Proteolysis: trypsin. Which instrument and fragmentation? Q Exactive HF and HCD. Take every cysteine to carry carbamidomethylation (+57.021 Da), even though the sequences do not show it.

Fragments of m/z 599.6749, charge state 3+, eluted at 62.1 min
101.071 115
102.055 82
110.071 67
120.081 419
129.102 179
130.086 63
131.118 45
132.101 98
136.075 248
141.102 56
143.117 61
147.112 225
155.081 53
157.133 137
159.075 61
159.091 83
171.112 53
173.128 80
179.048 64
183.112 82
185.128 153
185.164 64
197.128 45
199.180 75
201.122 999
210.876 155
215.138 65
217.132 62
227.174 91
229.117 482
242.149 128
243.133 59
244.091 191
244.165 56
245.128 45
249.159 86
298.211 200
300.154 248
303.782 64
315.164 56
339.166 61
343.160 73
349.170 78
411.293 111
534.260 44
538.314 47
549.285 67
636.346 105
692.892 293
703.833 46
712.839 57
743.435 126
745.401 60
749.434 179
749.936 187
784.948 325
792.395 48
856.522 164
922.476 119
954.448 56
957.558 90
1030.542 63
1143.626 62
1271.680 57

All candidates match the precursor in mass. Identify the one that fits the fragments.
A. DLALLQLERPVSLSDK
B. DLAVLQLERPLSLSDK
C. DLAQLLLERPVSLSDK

Answer: A (DLALLQLERPVSLSDK).

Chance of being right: 0.99
Assignments: 147.112 [y1], 349.170 [y3], 549.285 [y5], 745.401 [y7], 1030.542 [y9], 1143.626 [y10], 1271.680 [y11], 636.346 [y11^2], 692.892 [y12^2], 749.434 [y13^2], 784.948 [y14^2], 229.117 [b2], 300.154 [b3], 129.102 [y1-H2O], 130.086 [y1-NH3], 201.122 [a2], 157.133 [internal LA-CO], 185.128 [internal LA], 197.128 [internal PV], 199.180 [internal LL-CO], 215.138 [internal LE-CO], 227.174 [internal LL], 242.149 [internal LQ], 243.133 [internal LE], 298.211 [internal LAL], 411.293 [internal LALL], 101.071 [Q immonium], 102.055 [E immonium], 749.936 [y13^2 iso1]